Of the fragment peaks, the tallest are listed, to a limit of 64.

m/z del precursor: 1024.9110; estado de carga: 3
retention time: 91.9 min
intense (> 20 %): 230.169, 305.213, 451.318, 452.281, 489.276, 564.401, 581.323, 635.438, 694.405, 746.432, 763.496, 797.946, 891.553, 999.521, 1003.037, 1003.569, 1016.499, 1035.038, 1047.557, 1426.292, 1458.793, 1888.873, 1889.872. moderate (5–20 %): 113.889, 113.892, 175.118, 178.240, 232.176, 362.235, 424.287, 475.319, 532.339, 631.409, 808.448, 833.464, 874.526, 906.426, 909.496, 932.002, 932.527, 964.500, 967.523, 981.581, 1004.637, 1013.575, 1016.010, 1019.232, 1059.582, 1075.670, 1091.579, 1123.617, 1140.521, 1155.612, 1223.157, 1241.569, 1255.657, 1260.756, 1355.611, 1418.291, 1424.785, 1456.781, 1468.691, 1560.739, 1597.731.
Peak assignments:
y1	451.318
parent-CH4SO 3+	1003.569
b10 2+	797.946
y3	635.438
y2	564.401
y5	891.553
tag ion	305.213
b5	746.432
b15 2+	1035.038
b8	1047.557
y4	763.496
b14 2+	999.521
b6	833.464
parent-NH3 3+	1019.232
y6	1004.637
y7	1075.670
b16 2+	1091.579
y5-NH3	874.526
y13-CH4SO 2+	981.581
b17 2+	1155.612
y13 2+	1013.575
b7	932.527
b3	532.339
y9	1260.756
b2	475.319
b4	631.409
b1	362.235
Candidate sequences:
1. [TMTpro]-GLGVDSVDK[TMTpro]DAM[Oxidation]NAAIQQAIK[TMTpro] (prob. 99%)
Error: +0.2 ppm
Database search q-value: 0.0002
Protein: Cytoplasmic 60S subunit biogenesis factor ZNF622 (ZNF622, Q969S3)
Observed mass: 3071.711 Da
Stretches of unproven order: K9-D10, A11-M12, N13-A14

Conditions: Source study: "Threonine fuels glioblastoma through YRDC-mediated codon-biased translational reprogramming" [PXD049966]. Biological source: Homo sapiens. Conditions of this sample: strain: GSC456; material: glioblastoma stem cells; health: glioblastoma; fraction: 04. The protease here was trypsin. MS2 spectra: HCD, acquired on Orbitrap Fusion Lumos.